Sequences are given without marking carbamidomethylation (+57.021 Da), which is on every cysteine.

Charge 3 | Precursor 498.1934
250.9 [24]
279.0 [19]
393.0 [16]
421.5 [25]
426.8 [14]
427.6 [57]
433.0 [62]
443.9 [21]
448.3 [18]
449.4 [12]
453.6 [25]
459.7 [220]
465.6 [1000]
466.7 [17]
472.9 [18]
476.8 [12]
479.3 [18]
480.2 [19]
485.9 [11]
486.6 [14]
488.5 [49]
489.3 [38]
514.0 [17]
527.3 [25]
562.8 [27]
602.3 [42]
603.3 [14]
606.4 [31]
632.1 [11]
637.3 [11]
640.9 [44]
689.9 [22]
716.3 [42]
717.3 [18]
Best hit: GGS(ph)SASLHNS(ph)LM(ox)R
Assignment confidence: 60%
Runners-up: GGSS(ph)ASLHNS(ph)LM(ox)R, probability 20%; GGS(ph)SAS(ph)LHNSLM(ox)R, probability 15%
Protein: Sodium/potassium/calcium exchanger 2 (Slc24a2, Q8BUN9); Position in protein: 332-344; Species: Mus musculus; Precursor neutral mass: 1491.558 Da
Interpreted peaks, assuming the first: 465.6 p-H3PO4+++, 562.8 y9++, 602.3 y4, 603.3 y4 M+1, 606.4 y10++, 640.9 y11-H3PO4++, 689.9 y11++, 716.3 y5, 717.3 y5 M+1

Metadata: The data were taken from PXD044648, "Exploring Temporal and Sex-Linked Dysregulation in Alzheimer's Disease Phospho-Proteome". Organism(s): Mus musculus. Conditions of this sample: material: hippocampus; time: 9 months of age; extract: TiO2-enriched phosphopeptides. Enzyme used for proteolysis: trypsin. Measured on LTQ Orbitrap Elite (CID). MS2 resolution: low (0.5 m/z tolerance).